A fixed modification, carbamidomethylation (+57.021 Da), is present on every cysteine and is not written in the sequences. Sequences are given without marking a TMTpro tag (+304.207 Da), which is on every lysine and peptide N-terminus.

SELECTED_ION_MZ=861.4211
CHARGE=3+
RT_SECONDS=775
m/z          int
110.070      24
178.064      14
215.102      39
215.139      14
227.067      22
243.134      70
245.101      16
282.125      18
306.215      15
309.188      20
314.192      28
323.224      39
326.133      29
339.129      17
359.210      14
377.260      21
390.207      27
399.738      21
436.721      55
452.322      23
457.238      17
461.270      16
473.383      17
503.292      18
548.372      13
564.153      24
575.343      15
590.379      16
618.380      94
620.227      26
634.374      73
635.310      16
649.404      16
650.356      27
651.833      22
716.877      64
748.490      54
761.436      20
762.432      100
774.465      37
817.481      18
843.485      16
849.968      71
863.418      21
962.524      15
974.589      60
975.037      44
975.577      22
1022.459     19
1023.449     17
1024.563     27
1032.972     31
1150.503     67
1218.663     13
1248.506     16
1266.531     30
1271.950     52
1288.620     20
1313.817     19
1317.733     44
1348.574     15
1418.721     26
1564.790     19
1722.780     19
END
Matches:
* TLDQVLEDVDQCCQALSQR: 99%
Mods: only the fixed ones
Elemental formula: C99[13C]7H177N29[15N]2O39S2
Bonds covered: 9 of 18
Observed mass: 2581.241 Da
Order not fixed by the main ion series: T1-D3, V5-L6, E7-D8, C12-A15, S17-R19
Annotation: 390.207 [y3] | 503.292 [y4] | 564.153 [int(DQCC)] | 634.374 [b3] | 762.432 [b4] | 843.485 [b5-H2O] | 974.589 [b6] | 1022.459 [y8] | 1023.449 [y17-H2O 2+] | 1150.503 [y9] | 1218.663 [b8] | 1248.506 [y10-NH3] | 1317.733 [b9]

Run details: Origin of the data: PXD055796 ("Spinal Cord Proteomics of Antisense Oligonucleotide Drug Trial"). Taxonomy: Homo sapiens. The sample was digested using trypsin. Measured on Orbitrap Astral (HCD).